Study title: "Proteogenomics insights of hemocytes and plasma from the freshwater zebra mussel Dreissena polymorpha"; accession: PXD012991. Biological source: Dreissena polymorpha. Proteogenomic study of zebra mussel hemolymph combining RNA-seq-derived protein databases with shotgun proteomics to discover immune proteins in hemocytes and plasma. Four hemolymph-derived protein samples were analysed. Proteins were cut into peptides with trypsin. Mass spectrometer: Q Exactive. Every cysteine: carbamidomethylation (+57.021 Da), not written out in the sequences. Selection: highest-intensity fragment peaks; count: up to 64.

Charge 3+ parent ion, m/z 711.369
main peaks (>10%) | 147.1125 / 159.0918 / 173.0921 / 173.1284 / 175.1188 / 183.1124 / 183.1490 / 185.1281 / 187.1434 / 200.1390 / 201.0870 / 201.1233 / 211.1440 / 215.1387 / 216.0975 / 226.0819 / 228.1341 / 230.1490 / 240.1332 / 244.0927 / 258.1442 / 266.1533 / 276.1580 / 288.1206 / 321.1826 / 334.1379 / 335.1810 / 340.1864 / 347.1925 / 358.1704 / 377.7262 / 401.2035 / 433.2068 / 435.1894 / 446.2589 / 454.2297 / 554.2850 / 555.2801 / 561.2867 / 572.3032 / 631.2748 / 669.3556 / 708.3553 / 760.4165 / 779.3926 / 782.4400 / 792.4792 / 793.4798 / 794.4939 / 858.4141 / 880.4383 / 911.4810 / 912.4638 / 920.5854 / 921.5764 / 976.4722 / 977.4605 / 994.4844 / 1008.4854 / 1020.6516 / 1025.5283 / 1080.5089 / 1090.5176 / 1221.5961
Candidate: LTKDNPIENLNTAFDVAEK (99%)
Elemental formula: C93H150N24O33
Calculated monoisotopic mass: 2131.0797 Da
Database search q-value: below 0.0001
Neutral mass: 2131.085 Da
Stretches of unproven order: L1-T2, K3-N5
Fragment ions: 147.1125 (y(1)), 173.0921 (int(TA)), 183.1490 (int(PI-28)), 187.1434 (a(2)), 200.1390 (int(NL-28)), 201.0870 (int(AE)), 211.1440 (int(PI)), 215.1387 (b(2)), 216.0975 (int(NT)), 226.0819 (int(EN-18)), 228.1341 (int(NL)), 230.1490 (int(TK)), 244.0927 (int(EN)), 258.1442 (y(2)-18), 276.1580 (y(2)), 334.1379 (int(AFD)), 335.1810 (b(6)(2+)), 340.1864 (int(PIE)), 347.1925 (y(3)), 358.1704 (int(KDN)), 433.2068 (int(AFDV)), 435.1894 (int(TAFD)), 446.2589 (y(4)), 454.2297 (int(NPIE)), 554.2850 (y(10)(2+)), 555.2801 (b(5)-17), 561.2867 (y(5)), 572.3032 (b(5)), 669.3556 (b(6)), 708.3553 (y(6)), 779.3926 (y(7)), 782.4400 (b(7)), 880.4383 (y(8)), 911.4810 (b(8)), 976.4722 (y(9)-18), 977.4605 (y(9)-17), 994.4844 (y(9)), 1025.5283 (b(9))